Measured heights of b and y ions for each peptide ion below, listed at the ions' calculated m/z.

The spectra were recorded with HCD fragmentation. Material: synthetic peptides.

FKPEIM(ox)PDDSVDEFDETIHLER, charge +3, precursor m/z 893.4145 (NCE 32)
175.119|32.1 = y1
276.171|34.4 = b2
277.656|26.1 = y4 2+
304.162|21.3 = y2
334.198|4.7 = y5 2+
417.246|41.0 = y3
449.243|5.3 = y7 2+
506.757|5.1 = y8 2+
554.305|96.7 = y4
580.291|28.1 = y9 2+
644.812|7.6 = y10 2+
667.389|28.6 = y5
702.326|17.7 = y11 2+
762.385|19.8 = b6
768.436|51.7 = y6
795.376|6.5 = y13 2+
852.889|17.1 = y14 2+
897.479|50.0 = y7
910.403|5.2 = y15 2+
958.929|78.1 = y16 2+
1012.506|100.0 = y8
1032.447|6.2 = y17 2+
1089.492|14.3 = b9
1159.574|51.9 = y9
1176.524|7.3 = b10
1202.036|52.1 = y20 2+
1288.617|28.5 = y10
1403.644|46.8 = y11

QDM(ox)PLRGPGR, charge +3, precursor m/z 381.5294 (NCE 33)
165.100|1.2 = y3 2+
175.119|11.5 = y1
232.140|2.9 = y2
271.662|9.1 = y5 2+
328.204|11.0 = y6 2+
329.193|6.1 = y3
376.730|100.0 = y7 2+
386.215|15.1 = y4
450.248|6.4 = y8 2+
507.761|2.6 = y9 2+

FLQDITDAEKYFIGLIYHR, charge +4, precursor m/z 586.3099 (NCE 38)
175.119|74.2 = y1
261.160|31.9 = b2
294.666|7.4 = y4 2+
312.178|20.6 = y2
379.719|8.1 = y6 2+
389.218|7.3 = b3
475.241|67.4 = y3
588.325|44.5 = y4
655.374|8.3 = y10 2+
701.409|20.1 = y5
719.896|7.6 = y11 2+
758.431|100.0 = y6
863.452|12.0 = y14 2+
871.515|39.3 = y7
1018.583|45.4 = y8
1181.647|39.9 = y9

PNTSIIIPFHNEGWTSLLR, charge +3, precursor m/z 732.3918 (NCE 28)
175.119|14.5 = y1
212.103|32.7 = b2
313.151|18.9 = b3
400.183|7.5 = b4
513.267|9.1 = b5
606.810|20.4 = y10 2+
626.351|12.2 = b6
728.870|100.0 = y12 2+
785.412|31.4 = y13 2+
832.468|14.4 = y7
841.954|34.3 = y14 2+
898.496|19.1 = y15 2+
942.012|27.4 = y16 2+
992.536|54.3 = y17 2+
1049.558|16.3 = y18 2+
1075.553|20.2 = y9
1456.733|14.1 = y12

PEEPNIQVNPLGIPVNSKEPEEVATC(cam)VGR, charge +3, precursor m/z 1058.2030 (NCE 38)
175.119|26.2 = y1
227.103|45.1 = b2
356.145|40.2 = b3
567.241|8.1 = b5
592.287|8.0 = y5
663.324|21.8 = y6
680.325|14.2 = b6
762.393|18.7 = y7
808.384|9.0 = b7
886.436|17.6 = y16 2+
891.435|17.9 = y8
1021.495|9.7 = b9
1117.531|100.0 = y10
1118.548|43.4 = b10
1246.573|25.6 = y11
1303.684|17.0 = y24 2+
1461.700|8.5 = y13
1575.743|8.7 = y14
1771.864|25.0 = y16

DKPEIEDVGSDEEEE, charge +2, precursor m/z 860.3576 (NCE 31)
148.060|100.0 = y1
244.129|57.2 = b2
277.103|53.7 = y2
341.182|5.4 = b3
406.146|19.3 = y3
463.727|2.0 = b8 2+
492.238|4.0 = b9 2+
535.188|7.1 = y4
535.754|2.2 = b10 2+
583.309|50.4 = b5
593.267|11.0 = b11 2+
650.215|5.9 = y5
657.788|17.3 = b12 2+
712.351|44.9 = b6
722.310|9.2 = b13 2+
737.247|4.6 = y6
786.831|4.5 = b14 2+
794.269|21.6 = y7
827.378|65.9 = b7
893.337|11.1 = y8
926.447|88.4 = b8
983.468|25.5 = b9
1008.364|4.2 = y9
1070.500|26.7 = b10
1185.527|53.9 = b11
1314.570|54.2 = b12
1443.612|57.6 = b13
1476.586|14.4 = y13
1572.655|6.1 = b14

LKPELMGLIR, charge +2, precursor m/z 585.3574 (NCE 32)
175.119|4.0 = y1
242.186|12.1 = b2
288.203|0.7 = y2
295.178|0.3 = y5 2+
401.287|0.5 = y3
458.309|5.8 = y4
464.768|44.2 = y8 2+
468.282|0.4 = b4
528.815|7.4 = y9 2+
589.349|8.1 = y5
702.433|16.3 = y6
831.476|8.4 = y7
928.528|100.0 = y8

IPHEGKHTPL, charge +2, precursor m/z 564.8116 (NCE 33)
211.144|4.4 = b2
229.155|100.0 = y2
330.202|12.0 = y3
348.203|5.4 = b3
450.738|30.9 = b8 2+
459.743|34.6 = y8 2+
477.246|4.4 = b4
499.264|35.4 = b9 2+
508.270|41.7 = y9 2+
652.378|6.8 = y6
662.362|5.1 = b6
781.420|19.8 = y7
900.469|21.9 = b8
918.479|14.9 = y8

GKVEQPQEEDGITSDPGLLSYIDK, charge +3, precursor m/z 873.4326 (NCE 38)
147.113|37.7 = y1
186.124|45.6 = b2
262.140|100.0 = y2
285.192|29.7 = b3
375.224|45.0 = y3
414.235|22.8 = b4
503.284|12.1 = y9 2+
538.287|49.4 = y4
542.293|34.2 = b5
625.319|78.2 = y5
639.346|8.3 = b6
738.403|46.7 = y6
767.405|8.5 = b7
851.487|17.8 = y7
896.447|7.7 = b8
908.509|27.1 = y8
1005.562|98.2 = y9
1025.490|4.1 = b9
1120.589|6.1 = y10
1140.517|4.3 = b10
1197.538|22.7 = b11
1207.620|7.1 = y11
1308.668|9.2 = y12
1310.622|8.0 = b12

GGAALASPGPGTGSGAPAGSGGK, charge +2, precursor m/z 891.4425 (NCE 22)
147.113|1.0 = y1
257.124|2.1 = b4
261.156|2.9 = y3
348.188|1.1 = y4
370.208|2.5 = b5
405.209|1.1 = y5
441.246|6.2 = b6
528.278|55.8 = b7
573.299|11.8 = y7
625.330|2.8 = b8
627.807|29.2 = y16 2+
671.323|4.8 = y17 2+
682.352|3.7 = b9
701.358|1.6 = y9
763.384|1.5 = y19 2+
788.390|1.5 = y10
836.426|1.1 = b11
845.411|3.2 = y11
937.474|2.4 = b12
1100.533|6.1 = y14
1157.555|4.0 = y15
1209.586|5.3 = b16
1254.607|100.0 = y16
1341.639|4.5 = y17
1412.676|1.5 = y18

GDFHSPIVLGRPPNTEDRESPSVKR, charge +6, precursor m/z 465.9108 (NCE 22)
173.056|4.9 = b2
175.119|1.3 = y1
293.687|1.1 = y5 2+
303.214|0.9 = y2
320.186|1.4 = y8 3+
321.138|8.1 = b6 2+
337.203|1.1 = y6 2+
358.528|4.4 = y9 3+
377.680|10.1 = b7 2+
402.282|0.6 = y3
427.214|7.0 = b8 2+
435.225|1.7 = y11 3+
483.756|1.3 = b9 2+
489.314|0.7 = y4
537.289|2.2 = y9 2+
537.941|1.4 = y14 3+
544.215|6.2 = b5
589.975|1.6 = y15 3+
590.317|1.3 = b11 2+
601.810|1.5 = y10 2+
608.982|100.0 = y16 3+
641.268|4.6 = b6
646.677|51.4 = y17 3+
652.334|3.1 = y11 2+
679.699|3.4 = y18 3+
754.352|30.6 = b7
806.408|1.1 = y14 2+
853.420|8.3 = b8